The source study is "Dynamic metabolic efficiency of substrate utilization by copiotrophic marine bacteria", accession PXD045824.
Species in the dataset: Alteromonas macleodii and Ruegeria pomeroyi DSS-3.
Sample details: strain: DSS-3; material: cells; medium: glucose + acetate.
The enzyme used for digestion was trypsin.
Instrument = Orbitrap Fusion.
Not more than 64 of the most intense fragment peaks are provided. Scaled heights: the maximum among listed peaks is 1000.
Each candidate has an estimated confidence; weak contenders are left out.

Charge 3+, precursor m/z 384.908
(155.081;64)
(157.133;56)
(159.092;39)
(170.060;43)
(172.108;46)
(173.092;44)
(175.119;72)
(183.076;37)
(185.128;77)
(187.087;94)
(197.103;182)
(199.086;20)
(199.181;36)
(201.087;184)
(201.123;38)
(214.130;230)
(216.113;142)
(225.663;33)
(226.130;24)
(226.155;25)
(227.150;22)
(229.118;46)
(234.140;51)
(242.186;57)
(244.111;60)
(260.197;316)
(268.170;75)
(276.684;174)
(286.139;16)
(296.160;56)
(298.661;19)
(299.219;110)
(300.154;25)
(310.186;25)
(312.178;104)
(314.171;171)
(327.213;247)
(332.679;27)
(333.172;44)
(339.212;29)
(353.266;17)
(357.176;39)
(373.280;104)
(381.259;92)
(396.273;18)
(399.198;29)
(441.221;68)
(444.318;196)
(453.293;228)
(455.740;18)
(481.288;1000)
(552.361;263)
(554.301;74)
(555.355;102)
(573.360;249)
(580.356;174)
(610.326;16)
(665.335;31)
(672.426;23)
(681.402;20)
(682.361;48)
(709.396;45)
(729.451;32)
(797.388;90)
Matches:
* GRLPGVEALLK | almost certain, 99%
Calculated monoisotopic mass: 1151.7026 Da
Explained intensity: 73%
Peak annotations: 481.29 [b5] | 260.20 [y2] | 552.36 [a6] | 573.36 [y5] | 327.21 [b3] | 214.13 [b2] | 453.29 [a5] | 444.32 [y4] | 201.09 [int EA] | 197.10 [b2-17] | 580.36 [b6] | 314.17 [int EAL] | 299.22 [a3] | 373.28 [y3] | 555.36 [y5-18] | 185.13 [int AL] | 155.08 [int PG] | 242.19 [y2-18] | 296.16 [int EAL-18] | 157.13 [int AL-28] | 229.12 [int VE] | 709.40 [b7] | 173.09 [int EA-28] | 357.18 [int GVEA] | 201.12 [int VE-28] | 183.08 [int EA-18] | 729.45 [y7] | 300.15 [int VEA] | 310.19 [b3-17] | 672.43 [y6] | 681.40 [a7] | 286.14 [int GVE]